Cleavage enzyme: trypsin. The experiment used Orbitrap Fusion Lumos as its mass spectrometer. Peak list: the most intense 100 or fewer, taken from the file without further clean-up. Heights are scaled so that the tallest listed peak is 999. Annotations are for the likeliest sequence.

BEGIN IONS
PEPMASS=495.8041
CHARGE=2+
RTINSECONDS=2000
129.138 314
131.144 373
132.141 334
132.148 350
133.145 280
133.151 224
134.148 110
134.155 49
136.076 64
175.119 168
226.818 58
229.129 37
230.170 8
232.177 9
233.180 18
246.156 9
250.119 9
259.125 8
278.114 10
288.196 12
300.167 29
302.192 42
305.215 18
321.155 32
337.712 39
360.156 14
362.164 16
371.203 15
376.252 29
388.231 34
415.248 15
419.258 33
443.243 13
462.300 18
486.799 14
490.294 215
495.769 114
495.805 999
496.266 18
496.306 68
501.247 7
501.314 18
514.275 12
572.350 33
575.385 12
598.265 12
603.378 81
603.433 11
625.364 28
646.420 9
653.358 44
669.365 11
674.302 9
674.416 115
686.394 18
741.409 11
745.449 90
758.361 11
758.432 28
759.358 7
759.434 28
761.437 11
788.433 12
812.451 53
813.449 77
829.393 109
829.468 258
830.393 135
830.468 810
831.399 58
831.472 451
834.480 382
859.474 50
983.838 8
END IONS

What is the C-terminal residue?
Residue: arginine (R).

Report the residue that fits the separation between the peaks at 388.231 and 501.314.
The difference is 113.083, which corresponds to leucine or isoleucine (L/I), residue mass 113.084.

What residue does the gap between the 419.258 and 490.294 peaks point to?
With a residue mass of 71.037, alanine (A) matches the gap of 71.036.

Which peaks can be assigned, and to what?
175.119 = y1 | 246.156 = y2 | 388.231 = y4 | 501.314 = y5 | 572.350 = y6 | 419.258 = b1 | 490.294 = b2 | 603.378 = b3 | 674.416 = b4 | 745.449 = b5 | 229.129 = y2-NH3 | 300.167 = y3-NH3 | 371.203 = y4-NH3 | 462.300 = a2 | 575.385 = a3 | 646.420 = a4 | 486.799 = p-H2O++ | 495.805 = p++ | 305.215 = intact tag | 129.138 = reporter ion | 131.144 = reporter ion | 132.141 = reporter ion | 132.148 = reporter ion | 133.145 = reporter ion | 133.151 = reporter ion | 134.148 = reporter ion | 134.155 = reporter ion | 496.306 = p++ iso1

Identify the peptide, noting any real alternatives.
(+304.21)-NAIAAAR, 99%

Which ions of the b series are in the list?
b1, b2, b3, b4 and b5.

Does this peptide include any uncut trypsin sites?
No site was missed.